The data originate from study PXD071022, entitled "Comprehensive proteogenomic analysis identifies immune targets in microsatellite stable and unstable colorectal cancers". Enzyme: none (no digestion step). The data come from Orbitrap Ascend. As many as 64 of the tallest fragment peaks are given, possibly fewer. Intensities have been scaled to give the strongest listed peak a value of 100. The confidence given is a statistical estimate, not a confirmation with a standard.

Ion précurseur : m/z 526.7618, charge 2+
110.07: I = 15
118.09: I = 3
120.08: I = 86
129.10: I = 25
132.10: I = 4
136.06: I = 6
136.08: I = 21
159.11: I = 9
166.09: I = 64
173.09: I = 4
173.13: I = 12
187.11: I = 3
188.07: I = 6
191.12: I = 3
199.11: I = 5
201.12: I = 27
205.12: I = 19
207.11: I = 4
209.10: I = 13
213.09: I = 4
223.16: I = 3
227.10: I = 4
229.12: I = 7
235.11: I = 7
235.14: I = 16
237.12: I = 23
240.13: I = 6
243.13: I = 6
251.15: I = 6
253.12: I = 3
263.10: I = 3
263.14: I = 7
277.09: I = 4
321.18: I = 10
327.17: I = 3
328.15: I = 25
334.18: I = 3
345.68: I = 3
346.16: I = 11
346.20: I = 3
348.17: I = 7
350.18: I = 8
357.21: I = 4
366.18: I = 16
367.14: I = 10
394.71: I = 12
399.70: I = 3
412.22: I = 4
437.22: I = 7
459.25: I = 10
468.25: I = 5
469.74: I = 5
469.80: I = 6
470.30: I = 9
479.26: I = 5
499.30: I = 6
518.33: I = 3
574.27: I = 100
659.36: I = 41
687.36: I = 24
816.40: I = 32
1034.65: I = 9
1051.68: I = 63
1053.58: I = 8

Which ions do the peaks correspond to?
  166.09 y1 +F
  237.12 y2 +A
  209.10 b2 +HA
  346.16 b3 +H
  459.25 b4 +L
  574.27 b5 +D
  687.36 b6 +I
  816.40 b7 +E
  328.15 b3-H2O
  399.70 b7-H2O²⁺
  659.36 a6
  201.12 int(LD-CO)
  223.16 int(HL-CO)
  229.12 int(LD)
  243.13 int(IE)
  251.15 int(HL)
  366.18 int(HLD)
  437.22 int(AHLD)
  479.26 int(HLDI)
  110.07 H immonium
  120.08 F immonium

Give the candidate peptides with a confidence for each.
HAHLDIEAF
Certainty: 99%

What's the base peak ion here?
The identity of the m/z 574.27 peak is b5: the first 5 residues (HAHLD), charge 1+.

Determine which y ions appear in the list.
y1 and y2.

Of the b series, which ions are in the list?
b2, b3, b4, b5, b6 and b7.

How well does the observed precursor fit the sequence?
The calculated m/z equals 526.7616; accordingly, the error equals +0.3 ppm.